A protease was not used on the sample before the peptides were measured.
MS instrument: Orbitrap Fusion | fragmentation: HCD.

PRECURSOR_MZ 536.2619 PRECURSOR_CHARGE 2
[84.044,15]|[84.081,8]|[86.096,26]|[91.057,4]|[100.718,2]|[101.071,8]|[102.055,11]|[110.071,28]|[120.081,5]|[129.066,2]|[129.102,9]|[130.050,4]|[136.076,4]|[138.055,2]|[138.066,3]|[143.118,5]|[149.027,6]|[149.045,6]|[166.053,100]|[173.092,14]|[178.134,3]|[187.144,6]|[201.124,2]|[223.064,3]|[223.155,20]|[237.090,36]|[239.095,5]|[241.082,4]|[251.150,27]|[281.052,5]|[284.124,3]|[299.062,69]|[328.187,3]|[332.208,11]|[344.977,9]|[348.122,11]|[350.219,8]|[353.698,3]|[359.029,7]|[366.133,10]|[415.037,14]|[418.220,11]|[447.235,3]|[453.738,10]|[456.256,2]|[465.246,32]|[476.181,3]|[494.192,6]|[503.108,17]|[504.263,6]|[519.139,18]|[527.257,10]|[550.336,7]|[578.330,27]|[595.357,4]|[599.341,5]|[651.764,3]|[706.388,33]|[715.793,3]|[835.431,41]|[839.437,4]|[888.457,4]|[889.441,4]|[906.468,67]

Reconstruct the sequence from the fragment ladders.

Precursor m/z = 536.2619, charge = 2+, neutral mass = 1070.509 Da.

Series: y; read from: C-terminus; start: water plus a proton (19.018):
y1 166.053: +147.035 = M(+15.99)
y2 237.090: +71.037 = A
y3 366.133: +129.043 = E
y4 494.192: +128.059 = Q
The gap from the last y ion to the whole peptide (MH+) is 577.32, which corresponds to an unassigned stretch

b series, reading in from the N-terminus, initial value a proton (1.007):
b2 251.150: +250.143 = possibly H + L/I
b3 350.219: +99.069 = V
b4 465.246: +115.027 = D
b5 578.330: +113.084 = L/I
b6 706.388: +128.058 = Q
b7 835.431: +129.043 = E
b8 906.468: +71.037 = A
Last b -> MH+ - H2O (whole peptide): 147.04 = M(+15.99)

These singly charged ions give only part of the sequence: {250.143}VDLQEAM[+15.9949]. L stands for leucine or isoleucine, which have the same mass.

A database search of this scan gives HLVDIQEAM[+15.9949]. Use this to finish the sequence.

HL accounts for the 250.143 gap (calc. 250.143).
Total: 1070.507 Da calculated, 1070.509 Da from the precursor.

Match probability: 99%
Identified fragments: Imm-E-H2O 84.044; Imm-L/I 86.096; Imm-Q 101.071; Imm-E 102.055; Imm-H 110.071; y(1) 166.053; y(2)-CH4SO 173.092; a(2) 223.155; y(2) 237.090; b(2) 251.150; internal LVD 328.187; b(3)-H2O 332.208; y(3)-H2O 348.122; b(3) 350.219; b(6)^2+ 353.698; y(3) 366.133; b(7)^2+ 418.220; b(4)-H2O 447.235; b(8)^2+ 453.738; b(4) 465.246; y(4)-H2O 476.181; y(4) 494.192; p-CH4SO^2+ 504.263; p-H2O^2+ 527.257; a(5) 550.336; b(5) 578.330; b(6) 706.388; b(7) 835.431; b(8)-H2O 888.457; b(8)-NH3 889.441; b(8) 906.468